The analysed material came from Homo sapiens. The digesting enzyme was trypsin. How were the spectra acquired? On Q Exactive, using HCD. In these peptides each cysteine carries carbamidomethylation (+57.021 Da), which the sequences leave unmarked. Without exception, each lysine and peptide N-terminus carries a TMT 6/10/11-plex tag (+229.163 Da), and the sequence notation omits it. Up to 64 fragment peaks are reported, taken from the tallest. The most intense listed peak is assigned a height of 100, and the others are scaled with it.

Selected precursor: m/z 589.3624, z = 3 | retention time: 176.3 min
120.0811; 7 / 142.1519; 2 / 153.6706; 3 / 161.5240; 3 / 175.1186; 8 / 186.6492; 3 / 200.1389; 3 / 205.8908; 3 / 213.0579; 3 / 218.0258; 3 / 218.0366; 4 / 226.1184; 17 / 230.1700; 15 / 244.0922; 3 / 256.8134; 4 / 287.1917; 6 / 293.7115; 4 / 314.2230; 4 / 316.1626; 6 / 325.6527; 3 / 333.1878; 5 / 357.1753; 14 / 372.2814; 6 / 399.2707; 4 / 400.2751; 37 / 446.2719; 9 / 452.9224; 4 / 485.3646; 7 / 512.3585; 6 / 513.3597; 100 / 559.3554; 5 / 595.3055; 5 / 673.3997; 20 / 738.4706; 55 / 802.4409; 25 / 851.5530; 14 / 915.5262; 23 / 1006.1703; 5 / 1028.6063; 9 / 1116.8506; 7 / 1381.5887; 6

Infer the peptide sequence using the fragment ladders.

Converting the precursor at m/z 589.3624 (3+) to neutral mass gives 1765.065 Da.

Take water plus a proton (19.018) as the start and read the y series from the C-terminus:
y1 175.1186: +156.1008 = R
y3 333.1878: +158.0692 = a gap (could be A + S, or G + T, in either order)
y4 446.2719: +113.0841 = L/I
y5 559.3554: +113.0835 = L/I
y6 673.3997: +114.0443 = N
y7 802.4409: +129.0412 = E
y8 915.5262: +113.0853 = L/I
y9 1028.6063: +113.0801 = L/I
From the last y ion to the intact peptide (MH+): 737.47 = a stretch that the mass alone does not identify

Reading from the N-terminal end, the b series starts at a proton (1.007):
b1 287.1917: +286.1844 = G with the terminal +229.16
b2 400.2751: +113.0834 = L/I
b3 513.3597: +113.0846 = L/I
b5 738.4706: +225.1109 = a gap (could be P + Q, in either order)
b6 851.5530: +113.0824 = L/I

Partial sequence: GLL[225.1109 Da]LLENLL[158.0692 Da]R. L is written for L/I.

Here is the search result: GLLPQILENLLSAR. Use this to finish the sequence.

PQ accounts for the 225.1109 gap (calc. 225.111).
SA accounts for the 158.0692 gap (calc. 158.069).
The peptide's calculated mass is 1765.066 Da.

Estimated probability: 99%
Interpreted peaks:
mz,ion
175.1186,y1
226.1184,internal PQ
230.1700,whole tag
244.0922,internal EN
287.1917,b1
316.1626,y3-NH3
333.1878,y3
357.1753,internal LEN
372.2814,a2
400.2751,b2
446.2719,y4
485.3646,a3
513.3597,b3
559.3554,y5
673.3997,y6
738.4706,b5
802.4409,y7
851.5530,b6
915.5262,y8
1028.6063,y9